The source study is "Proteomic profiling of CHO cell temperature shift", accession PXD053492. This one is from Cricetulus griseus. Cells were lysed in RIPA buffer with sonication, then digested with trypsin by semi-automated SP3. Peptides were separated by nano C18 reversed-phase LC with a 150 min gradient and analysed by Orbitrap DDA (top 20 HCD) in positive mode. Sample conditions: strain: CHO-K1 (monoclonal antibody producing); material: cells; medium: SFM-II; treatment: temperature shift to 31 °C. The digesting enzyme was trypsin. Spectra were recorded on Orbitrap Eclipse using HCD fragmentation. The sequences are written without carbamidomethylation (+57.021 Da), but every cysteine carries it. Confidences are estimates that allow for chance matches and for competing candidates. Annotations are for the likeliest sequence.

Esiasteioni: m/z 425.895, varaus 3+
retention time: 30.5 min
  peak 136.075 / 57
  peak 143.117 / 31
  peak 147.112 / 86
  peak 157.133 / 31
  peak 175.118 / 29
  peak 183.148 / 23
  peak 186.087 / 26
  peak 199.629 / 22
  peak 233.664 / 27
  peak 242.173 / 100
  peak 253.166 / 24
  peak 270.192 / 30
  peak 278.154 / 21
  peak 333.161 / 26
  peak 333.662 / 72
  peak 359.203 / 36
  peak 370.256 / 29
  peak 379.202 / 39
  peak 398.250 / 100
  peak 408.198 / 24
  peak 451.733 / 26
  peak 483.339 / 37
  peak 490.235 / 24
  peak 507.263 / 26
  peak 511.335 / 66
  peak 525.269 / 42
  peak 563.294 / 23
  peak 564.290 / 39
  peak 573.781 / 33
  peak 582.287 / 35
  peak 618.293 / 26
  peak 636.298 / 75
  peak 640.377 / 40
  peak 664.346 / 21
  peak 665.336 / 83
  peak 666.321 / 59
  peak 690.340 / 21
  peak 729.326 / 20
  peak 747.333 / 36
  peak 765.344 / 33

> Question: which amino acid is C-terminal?
K = lysine.

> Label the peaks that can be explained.
147.112 y1+ +K, 278.154 y2+ +M, 379.202 y3+ +T, 507.263 y4+ +Q, 636.298 y5+ +E, 765.344 y6+ +E, 270.192 b2+ +LR, 398.250 b3+ +Q, 199.629 b3++, 511.335 b4+ +I, 640.377 b5+ +E, 490.235 y4-NH3+, 618.293 y5-H2O+, 747.333 y6-H2O+, 253.166 b2-NH3+, 370.256 a3+, 483.339 a4+

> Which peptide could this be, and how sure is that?
LRQIEEQTMK (almost certain, 99%)

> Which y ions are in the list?
y1, y2, y3, y4, y5 and y6.

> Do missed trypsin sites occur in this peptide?
The count is 1, after R2.

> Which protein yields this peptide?
Radixin (H671_4g11399, A0A061I5M2), residues 410 to 419 (other genes whose proteins hold it: 1).